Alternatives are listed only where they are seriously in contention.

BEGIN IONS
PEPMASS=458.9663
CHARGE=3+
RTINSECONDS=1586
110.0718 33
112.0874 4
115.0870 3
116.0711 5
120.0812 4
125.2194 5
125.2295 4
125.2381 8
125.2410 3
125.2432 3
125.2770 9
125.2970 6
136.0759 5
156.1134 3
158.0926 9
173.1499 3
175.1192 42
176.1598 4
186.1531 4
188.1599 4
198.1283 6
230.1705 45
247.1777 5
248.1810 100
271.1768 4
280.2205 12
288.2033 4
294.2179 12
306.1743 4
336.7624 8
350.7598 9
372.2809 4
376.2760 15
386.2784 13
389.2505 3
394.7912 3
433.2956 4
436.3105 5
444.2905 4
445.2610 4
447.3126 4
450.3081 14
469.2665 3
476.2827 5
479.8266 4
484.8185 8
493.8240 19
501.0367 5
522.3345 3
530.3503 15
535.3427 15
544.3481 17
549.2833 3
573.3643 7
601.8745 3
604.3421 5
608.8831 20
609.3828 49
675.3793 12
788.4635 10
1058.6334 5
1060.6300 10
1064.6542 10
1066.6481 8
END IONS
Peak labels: 175.1192 is y1 +R, 288.2033 is y2 +L, 389.2505 is y3 +T, 476.2827 is y4 +S, 604.3421 is y5 +Q, 675.3793 is y6 +A, 788.4635 is y7 +I, 294.2179 is b1^2 +[TMT6plex]-K[TMT6plex], 350.7598 is b2^2 +I, 386.2784 is b3^2 +A, 450.3081 is b4^2 +Q, 493.8240 is b5^2 +S, 544.3481 is b6^2 +T, 158.0926 is y1-NH3, 271.1768 is y2-NH3, 484.8185 is b5-H2O^2, 535.3427 is b6-H2O^2, 112.0874 is Imm-R-NH3, 230.1705 is intact tag
Peptide: [TMT6plex]-K[TMT6plex]IAQSTLR
Posterior probability: 0.99
Formula: C55[13C]8H113N15[15N]2O16 | Explained intensity: 37% | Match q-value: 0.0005 | Order not fixed by the main ion series: none

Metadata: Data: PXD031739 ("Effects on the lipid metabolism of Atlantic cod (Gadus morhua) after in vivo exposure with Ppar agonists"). The biological material was derived from Gadus morhua. Recorded for this sample: material: liver. The proteins underwent trypsin digestion. Run on Q Exactive, fragmented with HCD.